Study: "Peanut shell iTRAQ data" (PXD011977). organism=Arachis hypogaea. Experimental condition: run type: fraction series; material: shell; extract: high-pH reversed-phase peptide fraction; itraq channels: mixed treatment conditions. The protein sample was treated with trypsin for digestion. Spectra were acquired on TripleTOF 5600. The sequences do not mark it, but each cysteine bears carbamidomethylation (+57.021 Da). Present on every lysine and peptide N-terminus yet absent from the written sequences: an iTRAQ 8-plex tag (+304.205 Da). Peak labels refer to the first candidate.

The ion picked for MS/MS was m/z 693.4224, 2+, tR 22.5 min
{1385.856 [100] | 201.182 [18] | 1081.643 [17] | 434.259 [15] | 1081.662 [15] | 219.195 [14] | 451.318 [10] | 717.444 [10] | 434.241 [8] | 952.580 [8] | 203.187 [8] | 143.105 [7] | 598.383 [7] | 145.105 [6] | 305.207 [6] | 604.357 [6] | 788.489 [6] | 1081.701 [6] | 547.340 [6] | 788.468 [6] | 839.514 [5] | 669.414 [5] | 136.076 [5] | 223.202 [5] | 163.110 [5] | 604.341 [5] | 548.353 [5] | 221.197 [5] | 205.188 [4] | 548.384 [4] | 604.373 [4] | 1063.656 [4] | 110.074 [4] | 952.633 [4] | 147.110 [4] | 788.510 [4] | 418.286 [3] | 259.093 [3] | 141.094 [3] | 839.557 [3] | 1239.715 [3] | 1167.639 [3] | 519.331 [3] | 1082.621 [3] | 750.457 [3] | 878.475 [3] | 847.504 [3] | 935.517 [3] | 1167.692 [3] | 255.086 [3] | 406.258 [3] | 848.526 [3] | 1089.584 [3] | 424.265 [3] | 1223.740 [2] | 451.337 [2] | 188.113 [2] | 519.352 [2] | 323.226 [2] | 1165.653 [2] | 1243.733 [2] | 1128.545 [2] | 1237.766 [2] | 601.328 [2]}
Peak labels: a1 (406.258), b1 (434.259), y1 (451.318), a2 (519.352), b2 (547.340), y2 (598.383), b3 (604.357), y3 (669.414), b4 (717.444), b5 (788.489), y5 (839.514), precursor (1385.856)
Match: ELGLAFK [confident, 98%]
PTMs: only the fixed ones | Chemical formula: C51[13C]14H108N14[15N]2O16 | Error: -17.1 ppm | Residues whose order the peaks leave open: none